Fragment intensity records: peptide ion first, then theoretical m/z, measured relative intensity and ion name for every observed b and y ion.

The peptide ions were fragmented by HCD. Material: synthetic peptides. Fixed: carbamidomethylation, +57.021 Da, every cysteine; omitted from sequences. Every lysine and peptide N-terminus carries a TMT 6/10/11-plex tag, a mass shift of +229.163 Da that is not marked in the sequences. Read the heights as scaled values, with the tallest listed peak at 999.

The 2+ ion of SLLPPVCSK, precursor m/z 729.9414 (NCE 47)
317.202		999 (b1)
376.276		120 (y1)
410.233		10 (y5 2+)
430.286		619 (b2)
458.760		20 (y6 2+)
463.308		110 (y2)
543.370		150 (b3)
623.338		150 (y3)
722.407		40 (y4)
819.460		90 (y5)
916.512		80 (y6)

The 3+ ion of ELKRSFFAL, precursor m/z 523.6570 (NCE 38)
132.102		999 (y1)
203.139		759 (y2)
359.213		519 (b1)
415.281		519 (b3 2+)
493.332		200 (b4 2+)
549.337		240 (y7 2+)
605.879		799 (y8 2+)
610.382		280 (b6 2+)
683.916		519 (b7 2+)
719.435		280 (b8 2+)

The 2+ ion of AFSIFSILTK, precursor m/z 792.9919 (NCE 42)
301.207		859 (b1)
376.276		819 (y1)
448.276		509 (b2)
477.323		779 (y2)
535.308		999 (b3)
590.407		579 (y3)
648.392		569 (b4)
703.492		190 (y4)
790.524		240 (y5)
795.460		380 (b5)
882.492		729 (b6)
937.592		330 (y6)
995.576		180 (b7)
1050.676		80 (y7)
1108.660		90 (b8)
1284.776		70 (y9)

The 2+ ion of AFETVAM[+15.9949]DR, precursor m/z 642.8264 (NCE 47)
175.119		999 (y1)
290.146		180 (y2)
301.207		330 (b1)
448.276		180 (b2)
577.318		260 (b3)
678.366		260 (b4)
777.434		80 (b5)
848.472		30 (b6)

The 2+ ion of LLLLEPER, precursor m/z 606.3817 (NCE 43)
175.119		999 (y1)
304.162		30 (y2)
343.254		659 (b1)
401.214		889 (y3)
456.338		639 (b2)
530.257		40 (y4)
569.422		649 (b3)
643.341		80 (y5)
682.506		250 (b4)
756.425		90 (y6)
811.549		190 (b5)
869.509		140 (y7)